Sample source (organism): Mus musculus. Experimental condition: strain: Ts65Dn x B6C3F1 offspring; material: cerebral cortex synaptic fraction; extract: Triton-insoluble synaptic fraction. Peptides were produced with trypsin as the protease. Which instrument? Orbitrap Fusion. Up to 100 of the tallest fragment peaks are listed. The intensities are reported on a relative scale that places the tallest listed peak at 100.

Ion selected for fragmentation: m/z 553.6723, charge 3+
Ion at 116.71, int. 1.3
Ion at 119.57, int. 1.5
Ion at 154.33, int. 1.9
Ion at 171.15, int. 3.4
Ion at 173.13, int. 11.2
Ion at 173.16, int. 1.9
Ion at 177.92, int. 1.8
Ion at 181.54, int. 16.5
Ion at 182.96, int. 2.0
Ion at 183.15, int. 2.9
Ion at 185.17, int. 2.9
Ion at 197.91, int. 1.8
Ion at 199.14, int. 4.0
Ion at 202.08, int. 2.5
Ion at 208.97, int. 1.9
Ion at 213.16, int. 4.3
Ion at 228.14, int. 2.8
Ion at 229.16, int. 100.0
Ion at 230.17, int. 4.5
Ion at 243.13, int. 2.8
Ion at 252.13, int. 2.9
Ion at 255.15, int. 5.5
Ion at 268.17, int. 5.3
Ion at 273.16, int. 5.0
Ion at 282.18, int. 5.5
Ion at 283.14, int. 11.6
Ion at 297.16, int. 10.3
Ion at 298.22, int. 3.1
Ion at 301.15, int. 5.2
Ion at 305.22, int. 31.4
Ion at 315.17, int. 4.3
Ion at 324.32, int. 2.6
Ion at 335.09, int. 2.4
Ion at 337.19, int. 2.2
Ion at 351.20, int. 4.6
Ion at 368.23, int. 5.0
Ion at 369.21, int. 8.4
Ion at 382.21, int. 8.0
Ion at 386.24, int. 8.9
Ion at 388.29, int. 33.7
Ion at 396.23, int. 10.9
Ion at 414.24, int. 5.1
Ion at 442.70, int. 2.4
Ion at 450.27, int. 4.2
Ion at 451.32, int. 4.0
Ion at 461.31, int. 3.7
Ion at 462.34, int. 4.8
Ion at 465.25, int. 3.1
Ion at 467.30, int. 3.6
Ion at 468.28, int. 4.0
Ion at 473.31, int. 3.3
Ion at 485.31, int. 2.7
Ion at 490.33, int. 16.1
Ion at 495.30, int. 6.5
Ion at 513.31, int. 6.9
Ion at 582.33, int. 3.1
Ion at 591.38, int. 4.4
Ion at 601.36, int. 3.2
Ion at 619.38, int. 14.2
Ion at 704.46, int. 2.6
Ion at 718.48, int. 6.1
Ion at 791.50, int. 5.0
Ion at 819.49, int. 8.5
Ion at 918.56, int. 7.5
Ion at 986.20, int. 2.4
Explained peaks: y2 +PL = 229.16; y4 +GK[TMTpro] = 718.48; b3 +LGG = 228.14; b4 +S = 315.17; b5 +V = 414.24; b6 +V = 513.31; b4-H2O = 297.16; b5-H2O = 396.23; b6-H2O = 495.30; a5 = 386.24; a6 = 485.31; internal-GGS = 202.08; internal-VVV = 298.22; internal-GGSV = 301.15; internal-EGK[TMTpro]-H2O = 601.36; internal-EGK[TMTpro] = 619.38; whole tag = 305.22
Putative peptide: LGGSVVVSLEGK[TMTpro]PL
Posterior probability: 0.85
Alternatives: none of these (0.15)
PTMs: a TMTpro tag on K12; Monoisotopic mass: 1657.9939 Da; Explained intensity: 47%; Backbone bonds with an ion: 6 of 13; Source protein: Cofilin-2 (Cfl2, P45591); Location: 153-166; Taxon: Mus musculus; Observed mass: 1657.995 Da